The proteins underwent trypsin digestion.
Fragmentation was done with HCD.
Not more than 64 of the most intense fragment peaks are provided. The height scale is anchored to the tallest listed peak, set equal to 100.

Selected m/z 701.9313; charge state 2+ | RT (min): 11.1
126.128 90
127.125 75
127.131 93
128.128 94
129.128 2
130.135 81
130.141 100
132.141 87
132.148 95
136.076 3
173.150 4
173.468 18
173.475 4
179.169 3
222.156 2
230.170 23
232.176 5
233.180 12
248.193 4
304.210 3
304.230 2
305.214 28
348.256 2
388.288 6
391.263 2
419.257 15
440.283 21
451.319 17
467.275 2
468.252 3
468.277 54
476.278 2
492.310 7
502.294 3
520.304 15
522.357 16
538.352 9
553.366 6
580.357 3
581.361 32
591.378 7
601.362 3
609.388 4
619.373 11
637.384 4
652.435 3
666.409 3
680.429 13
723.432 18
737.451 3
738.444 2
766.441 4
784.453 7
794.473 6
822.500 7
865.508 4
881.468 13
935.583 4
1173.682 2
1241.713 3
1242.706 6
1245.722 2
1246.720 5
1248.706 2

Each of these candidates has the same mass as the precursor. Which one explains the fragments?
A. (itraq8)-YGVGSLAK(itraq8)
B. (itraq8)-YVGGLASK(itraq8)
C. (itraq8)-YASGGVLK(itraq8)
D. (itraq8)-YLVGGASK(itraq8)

D fits best. Match counts for b and y ions: 4 for A, 7 for B, 3 for C and 13 for D.

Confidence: almost certain, 99%
Fragment annotation:
451.319 y1
538.352 y2
609.388 y3
666.409 y4
723.432 y5
822.500 y6
935.583 y7
468.277 b1
581.361 b2
680.429 b3
737.451 b4
794.473 b5
865.508 b6
591.378 y3-H2O
440.283 a1
553.366 a2
652.435 a3
136.076 imm. Y
305.214 cleaved tag
738.444 b4 13C